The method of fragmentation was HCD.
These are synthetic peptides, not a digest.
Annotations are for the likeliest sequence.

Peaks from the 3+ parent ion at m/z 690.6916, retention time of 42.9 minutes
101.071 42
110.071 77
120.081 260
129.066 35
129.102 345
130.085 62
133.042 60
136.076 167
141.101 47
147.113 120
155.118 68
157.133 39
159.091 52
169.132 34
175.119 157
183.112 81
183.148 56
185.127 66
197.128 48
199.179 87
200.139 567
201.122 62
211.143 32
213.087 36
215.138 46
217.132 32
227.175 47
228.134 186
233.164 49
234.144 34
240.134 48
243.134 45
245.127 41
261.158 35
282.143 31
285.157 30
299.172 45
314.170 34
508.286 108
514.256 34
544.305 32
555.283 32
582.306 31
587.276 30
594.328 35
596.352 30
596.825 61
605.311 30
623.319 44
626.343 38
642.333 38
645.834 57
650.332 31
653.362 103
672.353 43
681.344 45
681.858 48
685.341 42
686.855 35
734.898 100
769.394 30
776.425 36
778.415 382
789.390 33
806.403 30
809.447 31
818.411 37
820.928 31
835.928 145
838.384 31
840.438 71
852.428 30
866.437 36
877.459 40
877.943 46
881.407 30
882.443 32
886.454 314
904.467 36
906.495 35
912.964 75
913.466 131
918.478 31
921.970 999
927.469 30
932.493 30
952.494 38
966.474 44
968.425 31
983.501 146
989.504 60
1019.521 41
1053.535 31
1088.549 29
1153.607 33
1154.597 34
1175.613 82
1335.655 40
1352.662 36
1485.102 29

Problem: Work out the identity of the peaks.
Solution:
921.970: y16^2
200.139: a2
778.415: y13^2
886.454: y15^2
228.134: b2
136.076: imm(Y)
175.119: y1
835.928: y14^2
913.466: b16^2 M+1
508.286: y4
653.362: y11^2
734.898: y12^2
1175.613: y10-NH3
183.112: internal-IS-H2O
912.964: b16^2
185.127: internal-IA
201.122: internal-IS
596.825: y10^2
877.943: y15-NH3^2
299.172: b3
623.319: y5
157.133: internal-IA-CO
544.305: y9-H2O^2
282.143: b3-NH3

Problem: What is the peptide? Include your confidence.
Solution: NIATDSYISVNLRDVYAR
Chance of being right: 0.99
Close rivals: none